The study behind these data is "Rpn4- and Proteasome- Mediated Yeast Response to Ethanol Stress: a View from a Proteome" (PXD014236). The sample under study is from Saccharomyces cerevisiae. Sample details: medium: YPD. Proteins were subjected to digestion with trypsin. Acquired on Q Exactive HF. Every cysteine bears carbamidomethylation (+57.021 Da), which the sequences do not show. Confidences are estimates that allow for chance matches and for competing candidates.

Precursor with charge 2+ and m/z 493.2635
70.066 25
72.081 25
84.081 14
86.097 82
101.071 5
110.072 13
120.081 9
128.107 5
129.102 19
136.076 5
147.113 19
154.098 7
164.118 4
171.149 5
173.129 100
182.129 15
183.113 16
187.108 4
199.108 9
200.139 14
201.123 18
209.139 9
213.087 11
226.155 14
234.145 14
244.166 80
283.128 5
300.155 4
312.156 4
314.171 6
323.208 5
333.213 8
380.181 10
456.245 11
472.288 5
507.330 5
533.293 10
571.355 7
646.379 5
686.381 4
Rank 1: SLESLPDPK, 98%
PTMs: none
Molecular formula: C43H72N10O16
Theoretical neutral mass: 984.5128 Da
Backbone bonds with an ion: 4 of 8
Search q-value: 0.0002
Neutral mass: 984.512 Da
Residues the ladder does not order: S1-L2, E3-L5, P6-D7
Labelled peaks: [(70.066, "immonium P"), (84.081, "immonium K-NH3"), (86.097, "immonium L/I"), (129.102, "y1-H2O"), (147.113, "y1"), (173.129, "a2"), (183.113, "b2-H2O"), (201.123, "b2"), (213.087, "int PD"), (226.155, "y2-H2O"), (244.166, "y2"), (312.156, "b3-H2O"), (456.245, "y4")]